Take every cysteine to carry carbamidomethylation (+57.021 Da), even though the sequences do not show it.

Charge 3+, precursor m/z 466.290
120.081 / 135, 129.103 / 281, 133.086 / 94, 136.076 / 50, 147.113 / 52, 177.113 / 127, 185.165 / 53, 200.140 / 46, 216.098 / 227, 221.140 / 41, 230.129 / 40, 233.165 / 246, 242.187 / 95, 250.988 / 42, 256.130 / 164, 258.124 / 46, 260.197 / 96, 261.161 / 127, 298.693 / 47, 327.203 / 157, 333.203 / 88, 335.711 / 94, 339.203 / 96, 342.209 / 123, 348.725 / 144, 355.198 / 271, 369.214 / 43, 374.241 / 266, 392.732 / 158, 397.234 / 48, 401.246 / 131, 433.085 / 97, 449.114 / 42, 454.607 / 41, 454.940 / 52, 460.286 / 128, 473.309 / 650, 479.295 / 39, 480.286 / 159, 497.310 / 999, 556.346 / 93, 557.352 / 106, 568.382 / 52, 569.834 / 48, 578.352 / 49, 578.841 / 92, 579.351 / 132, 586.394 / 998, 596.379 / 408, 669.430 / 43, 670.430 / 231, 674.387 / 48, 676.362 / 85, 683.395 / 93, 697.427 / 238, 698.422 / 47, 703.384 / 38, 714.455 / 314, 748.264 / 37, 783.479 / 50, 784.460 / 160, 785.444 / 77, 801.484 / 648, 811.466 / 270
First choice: KLPSAVSQLVNLK (confidence 0.99)
Chemical formula: C63H113N17O18 | Share of listed intensity explained: 74% | Bond coverage: 9 of 12 | Protein: Volume-regulated anion channel subunit LRRC8B (LRRC8B, Q6P9F7) | Protein positions: 454-466 | Taxon: Homo sapiens
Peak identities: b5+ = 497.31, y5+ = 586.39, y4+ = 473.31, y7+ = 801.48, b6+ = 596.38, y6+ = 714.46, y1-H2O+ = 129.10, int(PSAV) = 355.20, b8+ = 811.47, y3+ = 374.24, y6-NH3+ = 697.43, int(SQ) = 216.10, int(PSA) = 256.13, y7-NH3+ = 784.46, b5-NH3+ = 480.29, y7-NH3++ = 392.73, int(LVN) = 327.20, b6-NH3+ = 579.35, y7++ = 401.25, p-H2O+++ = 460.29, b7++ = 342.21, y2+ = 260.20, b2+ = 242.19, b7-H2O++ = 333.20, a6+ = 568.38, y1+ = 147.11, y7-H2O+ = 783.48, b8-H2O++ = 397.23, y11-NH3++ = 569.83, b6++ = 298.69, int(LPSA) = 369.21, b5-H2O+ = 479.30

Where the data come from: Sample species: Homo sapiens. Spectra were acquired by HCD fragmentation.